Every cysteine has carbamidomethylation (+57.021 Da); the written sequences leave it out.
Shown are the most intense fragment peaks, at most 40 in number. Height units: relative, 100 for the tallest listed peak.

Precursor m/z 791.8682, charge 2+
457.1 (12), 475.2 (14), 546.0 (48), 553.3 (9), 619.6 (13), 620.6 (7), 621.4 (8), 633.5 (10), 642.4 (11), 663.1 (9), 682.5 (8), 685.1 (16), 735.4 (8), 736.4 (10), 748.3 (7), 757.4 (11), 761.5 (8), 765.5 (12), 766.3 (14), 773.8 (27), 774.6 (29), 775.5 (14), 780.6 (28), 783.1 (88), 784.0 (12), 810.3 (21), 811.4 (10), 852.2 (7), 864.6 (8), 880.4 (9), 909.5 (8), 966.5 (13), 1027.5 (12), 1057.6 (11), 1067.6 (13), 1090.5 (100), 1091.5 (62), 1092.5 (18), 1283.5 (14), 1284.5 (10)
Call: EESFPEQDFEVVK (prob. 99%)
Modifications: none
Monoisotopic mass: 1581.7199 Da
Precursor error: +1.2 ppm
Bond coverage: 6 of 12
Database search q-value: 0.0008
Stretches of unproven order: P5-E6, F9-K13
Interpreted peaks: 475.2 = b4-H2O, 546.0 = y9^2, 619.6 = y10^2, 621.4 = y5, 663.1 = y11^2, 736.4 = y6, 783.1 = p-H2O^2, 864.6 = y7, 1090.5 = y9, 1091.5 = y9+i

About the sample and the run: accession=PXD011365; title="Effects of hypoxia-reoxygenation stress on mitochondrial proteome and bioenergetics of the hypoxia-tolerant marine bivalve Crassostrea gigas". The biological source of the sample is Magallana gigas. Sample details: material: gill mitochondria; extract: phosphoprotein-enriched mitochondrial proteins. Proteolysis: trypsin. MS2 resolution: low (0.5 m/z tolerance).